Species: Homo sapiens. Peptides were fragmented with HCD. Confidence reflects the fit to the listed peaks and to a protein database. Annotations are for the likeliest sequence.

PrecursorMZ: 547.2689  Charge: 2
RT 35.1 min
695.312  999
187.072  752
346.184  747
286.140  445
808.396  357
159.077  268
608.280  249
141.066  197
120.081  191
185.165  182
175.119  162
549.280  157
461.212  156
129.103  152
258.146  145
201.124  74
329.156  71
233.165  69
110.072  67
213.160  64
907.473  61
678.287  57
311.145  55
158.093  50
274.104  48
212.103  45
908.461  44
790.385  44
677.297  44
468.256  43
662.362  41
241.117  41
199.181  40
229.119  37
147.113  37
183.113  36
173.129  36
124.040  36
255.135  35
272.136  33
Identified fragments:
y1+	175.12
y3+	346.18
y4+	461.21
y5+	608.28
y6+	695.31
y7+	808.40
y8+	907.47
b2+	187.07
b3+	286.14
y1-NH3+	158.09
y2-NH3+	272.14
y3-NH3+	329.16
y6-H2O+	677.30
y6-NH3+	678.29
y7-H2O+	790.39
a2+	159.08
a3+	258.15
int LS-CO	173.13
int LS-H2O	183.11
int VL-CO	185.17
int LS	201.12
int VL	213.16
int EV	229.12
F immonium	120.08
Call: GEVLSFDGNR
Confidence: confident, 99%
Modifications: none; Molecular formula: C46H72N14O17; Calculated monoisotopic mass: 1092.5200 Da; Error: +3.0 ppm; Matched intensity: 83%; Bonds covered: 7 of 9; From protein: BAG family molecular chaperone regulator 5 (BAG5, Q9UL15); Organism: Homo sapiens; Observed mass: 1092.523 Da; Order not shown by the fragments: G1-E2, G8-N9